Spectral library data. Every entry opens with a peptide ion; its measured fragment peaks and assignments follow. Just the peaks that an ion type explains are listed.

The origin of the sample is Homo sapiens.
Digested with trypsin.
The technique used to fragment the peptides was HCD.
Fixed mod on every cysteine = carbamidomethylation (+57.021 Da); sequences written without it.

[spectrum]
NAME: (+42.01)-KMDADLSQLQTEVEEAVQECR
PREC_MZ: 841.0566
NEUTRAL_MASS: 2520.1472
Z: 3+
mz | norm. int. | assignment
:-: | :-: | :-:
171.113 | 12 | b1
175.119 | 35 | y1
201.124 | 15 | internal-LS
203.105 | 11 | internal-TE-28
213.088 | 14 | internal-TE-18
229.119 | 19 | internal-DL
231.098 | 34 | internal-TE
242.150 | 16 | internal-QL
318.125 | 10 | y2-17
330.128 | 10 | internal-EEA
335.150 | 38 | y2
417.183 | 12 | b3
457.208 | 15 | b8-18^2+
464.192 | 20 | y3
575.223 | 12 | y4-17
592.252 | 65 | y4
603.246 | 25 | b5
628.304 | 28 | b11-18^2+
637.306 | 19 | b11^2+
691.318 | 50 | y5
692.821 | 16 | b12-18^2+
716.328 | 39 | b6
762.357 | 43 | y6
785.344 | 12 | b7-18
891.399 | 59 | y7
931.422 | 58 | b8
1002.433 | 19 | y8-18
1020.442 | 100 | y8
1044.503 | 41 | b9
1119.512 | 62 | y9
1248.554 | 20 | y10
1349.602 | 63 | y11
Confidence: 99%